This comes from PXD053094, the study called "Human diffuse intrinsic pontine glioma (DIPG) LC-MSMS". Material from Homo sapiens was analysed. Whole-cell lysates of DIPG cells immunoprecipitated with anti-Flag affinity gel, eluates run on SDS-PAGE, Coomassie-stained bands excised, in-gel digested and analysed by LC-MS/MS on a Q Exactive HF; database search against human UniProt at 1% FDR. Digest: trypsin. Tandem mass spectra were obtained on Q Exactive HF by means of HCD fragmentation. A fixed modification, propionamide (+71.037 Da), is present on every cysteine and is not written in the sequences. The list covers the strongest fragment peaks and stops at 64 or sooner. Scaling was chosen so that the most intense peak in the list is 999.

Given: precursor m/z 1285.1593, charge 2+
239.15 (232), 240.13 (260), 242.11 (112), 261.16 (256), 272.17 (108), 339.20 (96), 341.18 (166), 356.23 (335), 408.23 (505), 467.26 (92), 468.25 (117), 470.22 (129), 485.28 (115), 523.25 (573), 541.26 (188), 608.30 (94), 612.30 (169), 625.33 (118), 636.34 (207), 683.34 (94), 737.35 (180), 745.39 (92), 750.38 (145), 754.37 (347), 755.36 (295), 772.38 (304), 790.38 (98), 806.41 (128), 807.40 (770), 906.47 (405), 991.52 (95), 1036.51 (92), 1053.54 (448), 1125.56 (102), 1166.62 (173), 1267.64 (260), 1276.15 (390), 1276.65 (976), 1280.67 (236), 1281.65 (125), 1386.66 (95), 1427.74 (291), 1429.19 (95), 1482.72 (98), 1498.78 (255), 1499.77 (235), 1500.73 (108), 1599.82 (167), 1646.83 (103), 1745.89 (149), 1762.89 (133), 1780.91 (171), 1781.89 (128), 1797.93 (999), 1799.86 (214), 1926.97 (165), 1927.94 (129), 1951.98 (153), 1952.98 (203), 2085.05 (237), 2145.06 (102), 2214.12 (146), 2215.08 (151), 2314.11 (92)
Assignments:
- 261.16: y(2) +NK
- 408.23: y(3) +F
- 523.25: y(4) +N[Deamidated]
- 636.34: y(5) +L
- 750.38: y(6) +N
- 807.40: y(7) +G
- 906.47: y(8) +V
- 1053.54: y(9) +F
- 1166.62: y(10) +L
- 1280.67: y(11) +N
- 1427.74: y(12) +F
- 1498.78: y(13) +A
- 1599.82: y(14) +T
- 1797.93: y(16) +PT
- 1926.97: y(17) +E
- 2085.05: y(19) +GT
- 356.23: b(3) +QKV
- 485.28: b(4) +E
- 772.38: b(7) +GTE
- 1762.89: b(16)
- 790.38: y(7)-17
- 1036.51: y(9)-17
- 1780.91: y(16)-17
- 239.15: b(2)-18
- 240.13: b(2)-17
- 339.20: b(3)-17
- 467.26: b(4)-18
- 468.25: b(4)-17
- 625.33: b(6)-18
- 754.37: b(7)-18
- 755.36: b(7)-17
- 1125.56: b(11)-17
- 1386.66: b(13)-17
- 1646.83: b(15)-17
- 1745.89: b(16)-17
- 2145.06: b(20)-17
- 1276.15: precursor-18(2+)
- 1276.65: precursor-17(2+)
Leading candidate: QKVEGTEPTTAFNLFVGNLN[Deamidated]FNK [confident]
Modified residues: deamidation on N20
Mass error: +7.0 ppm
Bond coverage: 17 of 22
Protein's organism: Homo sapiens
Neutral mass: 2568.304 Da